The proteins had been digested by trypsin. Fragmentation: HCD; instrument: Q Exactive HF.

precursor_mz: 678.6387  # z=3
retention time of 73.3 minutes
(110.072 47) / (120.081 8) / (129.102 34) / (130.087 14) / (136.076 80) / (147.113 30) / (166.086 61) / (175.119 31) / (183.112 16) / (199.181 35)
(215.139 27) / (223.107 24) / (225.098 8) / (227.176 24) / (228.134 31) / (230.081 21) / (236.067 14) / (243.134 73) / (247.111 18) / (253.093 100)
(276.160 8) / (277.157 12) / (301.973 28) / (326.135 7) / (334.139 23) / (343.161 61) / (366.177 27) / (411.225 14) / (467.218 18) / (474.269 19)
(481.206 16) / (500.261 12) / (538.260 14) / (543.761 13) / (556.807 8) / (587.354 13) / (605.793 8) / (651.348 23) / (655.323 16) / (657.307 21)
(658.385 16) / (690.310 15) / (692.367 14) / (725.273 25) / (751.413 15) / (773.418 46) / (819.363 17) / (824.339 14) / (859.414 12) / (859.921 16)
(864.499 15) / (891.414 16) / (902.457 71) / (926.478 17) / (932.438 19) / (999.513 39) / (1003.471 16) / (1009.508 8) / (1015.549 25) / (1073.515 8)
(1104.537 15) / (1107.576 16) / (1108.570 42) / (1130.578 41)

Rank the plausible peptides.
- DHLEDDVHM[+15.9949]SFGSM[+15.9949]LLR	99%

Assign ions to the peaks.
y1 175.119 | y8 926.478 | y9 1073.515 | y10^2 605.793 | y11^2 655.323 | y15^2 891.414 | b2 253.093 | b3 366.177 | b6 725.273 | b7 824.339 | b8^2 481.206 | y7-18^2 411.225 | y9-64 1009.508 | y15-64^2 859.414 | a2 225.098 | parent-64^3 657.307 | Imm-H 110.072 | Imm-F 120.081 | y15-64^2 13C 859.921

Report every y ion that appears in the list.
y1, y8, y9, y10, y11 and y15.

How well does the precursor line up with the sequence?
Theory gives m/z 678.6400; the error is then -2.0 ppm.

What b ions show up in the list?
b2, b3, b6, b7 and b8.

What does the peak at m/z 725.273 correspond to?
The peak at m/z 725.273 is the ion b6, which here means the first 6 residues (DHLEDD), charge 1+.